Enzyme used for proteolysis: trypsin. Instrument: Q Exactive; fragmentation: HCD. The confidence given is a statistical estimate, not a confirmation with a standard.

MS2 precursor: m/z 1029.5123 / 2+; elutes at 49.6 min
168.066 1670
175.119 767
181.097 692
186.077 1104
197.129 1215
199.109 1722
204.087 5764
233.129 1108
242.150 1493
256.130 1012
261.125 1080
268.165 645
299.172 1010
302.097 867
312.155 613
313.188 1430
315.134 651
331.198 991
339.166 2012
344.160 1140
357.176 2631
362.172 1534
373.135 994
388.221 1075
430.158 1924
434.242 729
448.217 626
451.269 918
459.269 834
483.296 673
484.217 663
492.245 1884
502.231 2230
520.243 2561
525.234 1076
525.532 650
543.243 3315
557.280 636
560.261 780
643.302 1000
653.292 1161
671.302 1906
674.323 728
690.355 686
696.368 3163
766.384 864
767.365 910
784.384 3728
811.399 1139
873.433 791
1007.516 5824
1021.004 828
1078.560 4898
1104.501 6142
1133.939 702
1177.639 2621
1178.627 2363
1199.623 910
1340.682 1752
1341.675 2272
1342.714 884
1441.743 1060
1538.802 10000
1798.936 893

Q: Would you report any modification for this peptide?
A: No modifications to list.

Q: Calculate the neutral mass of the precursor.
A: 2057.010 Da, from (m/z − 1.00728) × 2.

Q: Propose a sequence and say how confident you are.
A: YPTGTPTYVAPVDVYSTAR
Reliability: high
Could also be: none

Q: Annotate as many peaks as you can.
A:
| m/z | ion |
|---|---|
| 175.119 | y1+ |
| 434.242 | y4+ |
| 696.368 | y6+ |
| 811.399 | y7+ |
| 1007.516 | y9+ |
| 1078.560 | y10+ |
| 1177.639 | y11+ |
| 1340.682 | y12+ |
| 1441.743 | y13+ |
| 1538.802 | y14+ |
| 261.125 | b2+ |
| 362.172 | b3+ |
| 520.243 | b5+ |
| 344.160 | b3-H2O+ |
| 502.231 | b5-H2O+ |
| 233.129 | a2+ |
| 492.245 | a5+ |
| 1021.004 | p-NH3++ |
| 256.130 | internal-PTG |
| 268.165 | internal-VAP |
| 312.155 | internal-PVD |
| 357.176 | internal-PTGT |
| 1341.675 | y12+ isotope |

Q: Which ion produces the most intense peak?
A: m/z 1538.802 represents y14+, namely the last 14 residues (PTYVAPVDVYSTAR), charge 1+.